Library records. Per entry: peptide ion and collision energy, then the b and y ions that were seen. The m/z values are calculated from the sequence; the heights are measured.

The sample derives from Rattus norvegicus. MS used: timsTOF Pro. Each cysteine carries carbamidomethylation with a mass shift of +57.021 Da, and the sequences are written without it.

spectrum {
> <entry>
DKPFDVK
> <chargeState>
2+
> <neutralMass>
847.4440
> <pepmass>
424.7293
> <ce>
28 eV
m/z	intensità (%)	assegnazione
246.18	76.3	y2
361.21	69.1	y3
508.28	61.9	y4
603.28	56.7	b5
605.33	100.0	y5
702.35	47.4	b6
}

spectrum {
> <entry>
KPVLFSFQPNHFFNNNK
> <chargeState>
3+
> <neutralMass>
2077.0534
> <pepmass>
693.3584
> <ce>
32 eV
m/z	intensità (%)	assegnazione
261.16	69.3	y2
438.31	58.8	b4
636.31	43.0	y5
648.35	82.5	b11++
672.41	75.4	b6
747.35	100.0	y12++
783.38	52.6	y6
819.48	7.9	b7
820.88	75.4	y13++
877.43	7.9	y14++
920.44	32.4	y7
926.96	57.0	y15++
947.53	64.0	b8
975.49	50.0	y16++
1131.53	22.8	y9
}

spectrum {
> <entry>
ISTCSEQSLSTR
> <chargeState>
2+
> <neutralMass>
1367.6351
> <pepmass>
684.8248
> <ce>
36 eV
m/z	intensità (%)	assegnazione
363.20	61.2	y3
549.23	47.9	b5
563.31	67.3	y5
691.37	100.0	y6
806.33	79.6	b7
820.42	41.8	y7
907.45	46.9	y8
1006.45	51.0	b9
1067.48	83.7	y9
1093.48	29.6	b10
1168.53	55.1	y10
1194.53	63.3	b11
}

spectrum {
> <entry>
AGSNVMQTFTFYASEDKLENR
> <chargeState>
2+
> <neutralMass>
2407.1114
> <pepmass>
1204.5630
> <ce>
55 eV
m/z	intensità (%)	assegnazione
418.20	8.5	y3
560.25	62.3	b6
659.38	82.1	y5
688.31	100.0	b7
774.41	25.5	y6
789.36	67.0	b8
903.45	61.3	y7
936.42	60.4	b9
990.49	63.2	y8
1061.52	63.2	y9
1224.59	34.0	y10
1472.70	8.5	y12
}

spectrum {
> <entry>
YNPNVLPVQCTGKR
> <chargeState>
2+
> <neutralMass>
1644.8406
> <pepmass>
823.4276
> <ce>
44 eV
m/z	intensità (%)	assegnazione
278.11	25.0	b2
489.21	14.3	b4
588.28	100.0	b5
701.36	32.6	b6
749.37	66.8	y6
798.41	28.1	b7
848.44	40.8	y7
945.49	66.8	y8
1025.54	37.7	b9
1058.58	37.3	y9
1157.65	39.8	y10
1271.69	45.9	y11
1368.74	34.2	y12
}

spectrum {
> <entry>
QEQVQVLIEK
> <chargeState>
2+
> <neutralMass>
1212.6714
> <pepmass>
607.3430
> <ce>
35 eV
m/z	intensità (%)	assegnazione
258.11	59.5	b2
386.17	83.3	b3
389.24	73.8	y3
485.24	76.2	b4
502.32	85.7	y4
601.39	90.5	y5
613.29	16.7	b5
712.36	81.0	b6
729.45	100.0	y6
825.45	27.4	b7
828.52	40.5	y7
956.58	71.4	y8
1085.62	14.3	y9
}

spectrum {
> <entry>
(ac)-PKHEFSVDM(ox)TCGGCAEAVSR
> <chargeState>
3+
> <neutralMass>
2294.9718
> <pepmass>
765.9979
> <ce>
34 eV
m/z	intensità (%)	assegnazione
262.15	79.5	y2
341.17	93.5	b5++
361.22	56.5	y3
432.26	23.8	y4
491.74	72.9	b8++
533.72	75.4	y10++
534.27	54.1	b4
561.30	63.9	y5
565.25	67.2	b9++
584.25	56.5	y11++
615.78	36.9	b10++
632.34	48.4	y6
681.34	17.2	b5
695.79	82.8	b11++
724.30	100.0	b12++
752.81	87.7	b13++
768.37	35.3	b6
792.37	69.7	y7
808.33	52.4	y15++
832.83	71.3	b14++
849.39	61.5	y8
867.44	17.2	b7
868.35	41.0	b15++
906.41	41.8	y9
982.46	19.7	b8
1017.92	57.4	b18++
1066.44	8.2	y10
1129.50	23.8	b9
1167.49	28.7	y11
1230.55	7.4	b10
1429.55	40.2	y13
1504.62	32.8	b13
}

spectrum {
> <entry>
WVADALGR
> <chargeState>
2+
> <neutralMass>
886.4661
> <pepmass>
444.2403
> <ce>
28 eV
m/z	intensità (%)	assegnazione
232.14	20.8	y2
286.15	10.3	b2
345.22	5.4	y3
416.26	24.0	y4
531.29	20.6	y5
543.26	8.3	b5
602.33	100.0	y6
701.39	67.4	y7
}

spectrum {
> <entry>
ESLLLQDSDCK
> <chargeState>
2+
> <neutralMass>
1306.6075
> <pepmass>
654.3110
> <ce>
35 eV
m/z	intensità (%)	assegnazione
330.17	100.0	b3
443.25	53.2	b4
509.20	74.0	y4
624.23	59.7	y5
684.39	90.9	b6
752.29	32.5	y6
865.37	84.4	y7
978.46	48.0	y8
1091.54	96.1	y9
}